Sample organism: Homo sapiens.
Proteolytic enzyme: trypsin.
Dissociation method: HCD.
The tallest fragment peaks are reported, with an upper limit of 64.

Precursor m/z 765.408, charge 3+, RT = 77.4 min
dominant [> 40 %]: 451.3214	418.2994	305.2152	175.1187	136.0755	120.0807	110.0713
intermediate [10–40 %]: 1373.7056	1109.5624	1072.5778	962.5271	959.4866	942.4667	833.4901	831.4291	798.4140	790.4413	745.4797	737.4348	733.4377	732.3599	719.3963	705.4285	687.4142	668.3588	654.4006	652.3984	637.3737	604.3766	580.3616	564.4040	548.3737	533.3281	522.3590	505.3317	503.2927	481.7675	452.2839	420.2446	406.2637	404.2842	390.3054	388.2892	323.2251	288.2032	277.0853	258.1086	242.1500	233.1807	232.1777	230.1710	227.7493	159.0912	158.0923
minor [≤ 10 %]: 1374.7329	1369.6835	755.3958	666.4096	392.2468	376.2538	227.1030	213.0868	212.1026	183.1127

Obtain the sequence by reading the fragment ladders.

The neutral mass is 2293.202 Da for the 3+ precursor at m/z 765.408.

y-ion ladder, read starting at the C-terminus, from H2O plus a proton (19.018):
y1 175.1187: +156.1009 = R
y2 288.2032: +113.0845 = L/I
y4 503.2927: +215.0895 = a gap, perhaps N + T, or Q + S
y6 732.3599: +229.0672 = a gap, perhaps D + N
y7 831.4291: +99.0692 = V
y8 959.4866: +128.0575 = Q
y9 1072.5778: +113.0912 = L/I
Last y ion to MH+: 1221.63 = a gap, not read here

In the b series, reading runs from the N-terminus and begins at a proton (1.007):
b1 418.2994: +417.2921 = L/I with the terminal +304.21
b2 604.3766: +186.0772 = W
b3 705.4285: +101.0519 = T
b4 833.4901: +128.0616 = Q
b5 962.5271: +129.0370 = E
b6 1109.5624: +147.0353 = M(+15.99)

The complement of y 1072.5778 lies 113.08 from b 1109.5624: L/I

These steps get as far as (+304.21)-LWTQEM(+15.99)LLQV[229.0672][215.0895]LR, leaving the gaps open. Read L as L or I.

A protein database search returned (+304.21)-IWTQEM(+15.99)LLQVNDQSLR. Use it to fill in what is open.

ND accounts for the 229.0672 gap (calc. 229.070).
QS accounts for the 215.0895 gap (calc. 215.091).
Calculated mass 2293.206 Da; observed 2293.202 Da.

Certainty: secure
Fragment matches:
158.0923  y(1)-17
159.0912  immonium W
175.1187  y(1)
288.2032  y(2)
305.2152  tag ion
390.3054  a(1)
418.2994  b(1)
503.2927  y(4)
604.3766  b(2)
687.4142  b(3)-18
705.4285  b(3)
732.3599  y(6)
831.4291  y(7)
833.4901  b(4)
942.4667  y(8)-17
959.4866  y(8)
962.5271  b(5)
1072.5778  y(9)
1109.5624  b(6)